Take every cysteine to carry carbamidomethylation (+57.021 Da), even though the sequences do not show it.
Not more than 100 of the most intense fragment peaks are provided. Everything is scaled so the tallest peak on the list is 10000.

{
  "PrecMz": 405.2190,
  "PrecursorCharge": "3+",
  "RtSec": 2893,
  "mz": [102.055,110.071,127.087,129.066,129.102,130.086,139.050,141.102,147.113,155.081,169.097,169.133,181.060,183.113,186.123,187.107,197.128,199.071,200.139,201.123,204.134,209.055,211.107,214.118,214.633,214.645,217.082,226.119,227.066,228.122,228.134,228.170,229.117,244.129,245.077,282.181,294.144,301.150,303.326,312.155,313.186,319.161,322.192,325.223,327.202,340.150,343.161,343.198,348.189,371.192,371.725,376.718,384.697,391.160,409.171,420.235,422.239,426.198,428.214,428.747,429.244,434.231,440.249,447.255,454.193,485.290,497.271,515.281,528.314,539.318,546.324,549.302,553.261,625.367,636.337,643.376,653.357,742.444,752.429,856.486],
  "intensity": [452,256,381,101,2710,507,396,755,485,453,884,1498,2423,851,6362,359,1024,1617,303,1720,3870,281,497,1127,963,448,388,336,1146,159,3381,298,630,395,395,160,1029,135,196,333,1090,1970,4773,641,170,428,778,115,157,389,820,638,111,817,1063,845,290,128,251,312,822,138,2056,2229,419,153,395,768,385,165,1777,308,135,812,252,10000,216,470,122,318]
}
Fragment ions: 147.113 y1 +K, 204.134 y2 +G, 319.161 y3 +D, 447.255 y4 +K, 546.324 y5 +V, 643.376 y6 +P, 322.192 y6^2, 742.444 y7 +V, 371.725 y7^2, 856.486 y8 +N, 428.747 y8^2, 485.290 y9^2 +L, 245.077 b2 +ED, 129.102 y1-H2O, 130.086 y1-NH3, 186.123 y2-H2O, 187.107 y2-NH3, 301.150 y3-H2O, 429.244 y4-H2O, 528.314 y5-H2O, 625.367 y6-H2O, 313.186 y6-H2O^2, 420.235 y8-NH3^2, 227.066 b2-H2O, 340.150 b3-H2O, 454.193 b4-H2O, 553.261 b5-H2O, 102.055 a1, 217.082 a2, 169.133 VP-CO internal, 197.128 VP internal, 200.139 LN-CO internal, 201.123 DL-CO internal, 214.118 NV internal, 228.134 LN internal, 228.170 VK internal, 229.117 DL internal, 244.129 KD internal, 325.223 PVK internal, 327.202 LNV internal, 343.161 DLN internal, 343.198 VKD internal, 440.249 PVKD internal, 497.271 PVKDG internal
ID: EDLNVPVKDGK
Conf.: almost certain
Mods: none | Theoretical neutral mass: 1212.6350 Da | Precursor mass error: +0.1 ppm | Backbone bonds with an ion: 9 of 10 | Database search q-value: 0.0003 | Measured neutral mass: 1212.635 Da

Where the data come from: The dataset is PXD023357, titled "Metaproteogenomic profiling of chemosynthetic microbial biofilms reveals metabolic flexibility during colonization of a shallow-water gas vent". Sample details: organism: microbial mat metagenome (Epsilon- and Gammaproteobacteria); material: filamentous microbial biofilm; setting: shallow-water marine gas vent, about 3 m depth; extract: total protein, Laemmli buffer and urea, in-gel trypsin digest; method: label-free nanoLC-MS/MS, C18, Q Exactive HF, data-dependent acquisition. Digest: trypsin.